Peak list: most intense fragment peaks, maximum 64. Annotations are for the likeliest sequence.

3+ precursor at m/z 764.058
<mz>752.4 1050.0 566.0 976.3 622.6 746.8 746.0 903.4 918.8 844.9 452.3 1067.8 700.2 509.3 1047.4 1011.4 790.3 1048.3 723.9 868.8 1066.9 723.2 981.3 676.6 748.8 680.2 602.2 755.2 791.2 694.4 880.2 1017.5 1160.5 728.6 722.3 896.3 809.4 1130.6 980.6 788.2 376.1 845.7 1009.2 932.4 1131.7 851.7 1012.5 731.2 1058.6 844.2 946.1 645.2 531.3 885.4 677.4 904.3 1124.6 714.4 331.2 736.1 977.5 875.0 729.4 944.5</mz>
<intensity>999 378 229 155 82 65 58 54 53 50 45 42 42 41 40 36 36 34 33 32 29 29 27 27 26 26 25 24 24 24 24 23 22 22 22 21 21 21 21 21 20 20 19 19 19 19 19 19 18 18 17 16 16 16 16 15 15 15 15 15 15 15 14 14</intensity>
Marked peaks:
b9++ 566.0
b10++ 622.6
y13++ 694.4
b6 790.3
b7 903.4
b7 M+1 904.3
b17++ 976.3
b8 1017.5
y10 1047.4
b18++ 1050.0
b9 1130.6
b9 M+1 1131.7
y11 1160.5
Top candidate: (tmt)-DGAGFLINLIDSPGHVDFSS - 99%
Modified residues: a TMT 6/10/11-plex tag on the N-terminus
Elemental formula: C100[13C]4H157N24[15N]O33
Matched intensity: 32%
Bond coverage: 7 of 19
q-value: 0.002
Source protein: Elongation factor 2 (EEF2, P13639)
Location: 94-113
Protein's organism: Homo sapiens
Specificity: one end was not made by the enzyme

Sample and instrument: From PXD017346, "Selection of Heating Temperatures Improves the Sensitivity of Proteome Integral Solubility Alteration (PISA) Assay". The sample was taken from Homo sapiens. Experimental condition: material: cell line lysate. Proteolysis: trypsin. MS instrument: Orbitrap Fusion | fragmentation: CID. Fragments were measured at unit resolution, so match them within 0.5 m/z.